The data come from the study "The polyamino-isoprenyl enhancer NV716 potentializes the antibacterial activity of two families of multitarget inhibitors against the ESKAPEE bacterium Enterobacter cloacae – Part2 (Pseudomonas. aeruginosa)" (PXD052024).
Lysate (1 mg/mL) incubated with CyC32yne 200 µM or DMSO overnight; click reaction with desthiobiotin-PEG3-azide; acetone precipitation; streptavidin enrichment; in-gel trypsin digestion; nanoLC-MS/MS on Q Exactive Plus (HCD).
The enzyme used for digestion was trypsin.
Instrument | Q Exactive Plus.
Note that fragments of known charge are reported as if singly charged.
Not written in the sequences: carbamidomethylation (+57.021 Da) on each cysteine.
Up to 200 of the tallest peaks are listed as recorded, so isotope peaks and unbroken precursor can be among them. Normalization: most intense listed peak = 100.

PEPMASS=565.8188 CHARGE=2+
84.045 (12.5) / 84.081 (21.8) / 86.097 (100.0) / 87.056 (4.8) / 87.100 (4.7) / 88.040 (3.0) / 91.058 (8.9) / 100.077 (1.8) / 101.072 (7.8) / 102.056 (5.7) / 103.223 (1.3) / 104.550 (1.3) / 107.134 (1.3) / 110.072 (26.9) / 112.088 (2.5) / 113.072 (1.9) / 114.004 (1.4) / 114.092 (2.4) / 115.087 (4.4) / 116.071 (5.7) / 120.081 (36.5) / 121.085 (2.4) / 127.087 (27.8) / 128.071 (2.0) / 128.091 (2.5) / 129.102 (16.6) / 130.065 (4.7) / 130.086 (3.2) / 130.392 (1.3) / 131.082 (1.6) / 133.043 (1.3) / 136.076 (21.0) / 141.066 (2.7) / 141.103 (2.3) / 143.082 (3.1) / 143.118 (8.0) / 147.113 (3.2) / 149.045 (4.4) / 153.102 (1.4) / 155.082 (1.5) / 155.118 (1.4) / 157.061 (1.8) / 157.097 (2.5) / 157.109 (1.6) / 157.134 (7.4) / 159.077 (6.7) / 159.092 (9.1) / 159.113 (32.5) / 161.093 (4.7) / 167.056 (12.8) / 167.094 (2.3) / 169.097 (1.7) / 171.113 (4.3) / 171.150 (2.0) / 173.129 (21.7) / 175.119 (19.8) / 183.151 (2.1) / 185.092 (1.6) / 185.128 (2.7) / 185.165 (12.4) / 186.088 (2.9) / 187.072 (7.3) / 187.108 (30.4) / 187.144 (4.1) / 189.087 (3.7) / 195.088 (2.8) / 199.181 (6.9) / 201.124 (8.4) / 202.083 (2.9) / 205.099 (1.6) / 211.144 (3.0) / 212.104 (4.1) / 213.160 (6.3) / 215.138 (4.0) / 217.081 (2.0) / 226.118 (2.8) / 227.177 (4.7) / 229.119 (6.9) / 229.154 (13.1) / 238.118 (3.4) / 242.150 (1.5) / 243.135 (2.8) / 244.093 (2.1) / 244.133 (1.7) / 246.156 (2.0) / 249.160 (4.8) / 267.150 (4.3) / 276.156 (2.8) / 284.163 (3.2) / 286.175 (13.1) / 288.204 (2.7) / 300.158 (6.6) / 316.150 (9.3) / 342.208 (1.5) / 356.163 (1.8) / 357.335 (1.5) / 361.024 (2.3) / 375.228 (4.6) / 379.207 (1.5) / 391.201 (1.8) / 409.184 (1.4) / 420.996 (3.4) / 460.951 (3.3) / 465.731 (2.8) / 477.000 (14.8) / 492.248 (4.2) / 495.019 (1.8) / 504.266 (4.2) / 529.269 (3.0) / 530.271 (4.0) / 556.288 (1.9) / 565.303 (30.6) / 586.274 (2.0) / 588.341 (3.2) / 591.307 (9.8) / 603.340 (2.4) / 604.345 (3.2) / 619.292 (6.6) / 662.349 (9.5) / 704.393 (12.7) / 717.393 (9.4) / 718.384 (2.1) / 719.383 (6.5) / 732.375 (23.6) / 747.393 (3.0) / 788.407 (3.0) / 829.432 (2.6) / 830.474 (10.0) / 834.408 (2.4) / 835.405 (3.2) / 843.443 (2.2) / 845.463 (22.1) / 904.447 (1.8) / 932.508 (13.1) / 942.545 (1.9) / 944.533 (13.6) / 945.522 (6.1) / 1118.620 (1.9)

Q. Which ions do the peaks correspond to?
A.
| m/z | ion |
|---|---|
| 147.113 | y1 +K |
| 276.156 | y2 +E |
| 375.228 | y3 +V |
| 504.266 | y4 +E |
| 619.292 | y5 +D |
| 732.375 | y6 +L |
| 845.463 | y7 +L |
| 944.533 | y8 +V |
| 187.108 | b2 +SV |
| 286.175 | b3 +V |
| 129.102 | y1-H2O |
| 130.086 | y1-NH3 |
| 169.097 | b2-H2O |
| 159.113 | a2 |
| 84.045 | E-H2O immonium |
| 84.081 | K-NH3 immonium |
| 86.097 | L/I immonium |
| 88.040 | D immonium |
| 102.056 | E immonium |
| 87.100 | L/I immonium isotope |

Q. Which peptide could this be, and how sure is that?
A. SVVLLDEVEK (almost certain)

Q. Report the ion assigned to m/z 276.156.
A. That peak, m/z 276.156, is y2: the last 2 residues (EK), charge 1+.

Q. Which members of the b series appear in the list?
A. b2 and b3.

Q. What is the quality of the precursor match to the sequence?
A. Since the calculated m/z is 565.8188, the error works out to 0.0 ppm.